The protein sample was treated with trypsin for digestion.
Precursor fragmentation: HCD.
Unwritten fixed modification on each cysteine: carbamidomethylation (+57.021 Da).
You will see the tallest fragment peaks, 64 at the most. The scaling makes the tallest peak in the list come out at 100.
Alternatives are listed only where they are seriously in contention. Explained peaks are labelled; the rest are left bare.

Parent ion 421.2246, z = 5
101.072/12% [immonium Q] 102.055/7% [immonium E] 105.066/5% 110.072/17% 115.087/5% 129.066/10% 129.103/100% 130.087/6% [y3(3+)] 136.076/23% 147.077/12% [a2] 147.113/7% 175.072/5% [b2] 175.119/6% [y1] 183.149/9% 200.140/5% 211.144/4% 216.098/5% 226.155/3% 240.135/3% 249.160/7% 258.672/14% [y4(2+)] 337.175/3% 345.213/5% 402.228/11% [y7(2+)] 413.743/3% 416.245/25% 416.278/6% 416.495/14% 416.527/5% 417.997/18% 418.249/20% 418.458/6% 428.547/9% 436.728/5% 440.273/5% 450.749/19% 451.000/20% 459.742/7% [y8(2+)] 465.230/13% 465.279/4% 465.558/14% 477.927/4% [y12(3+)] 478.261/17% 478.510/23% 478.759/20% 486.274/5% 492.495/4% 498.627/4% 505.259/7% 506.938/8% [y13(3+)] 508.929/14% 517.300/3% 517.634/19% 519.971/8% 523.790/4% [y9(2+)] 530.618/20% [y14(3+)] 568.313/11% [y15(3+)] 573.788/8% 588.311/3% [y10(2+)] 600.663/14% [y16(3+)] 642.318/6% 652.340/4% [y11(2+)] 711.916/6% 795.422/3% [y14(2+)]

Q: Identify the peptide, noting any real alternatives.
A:
#1 SSQPLASKQEKDGTEKRGR	confident, 99%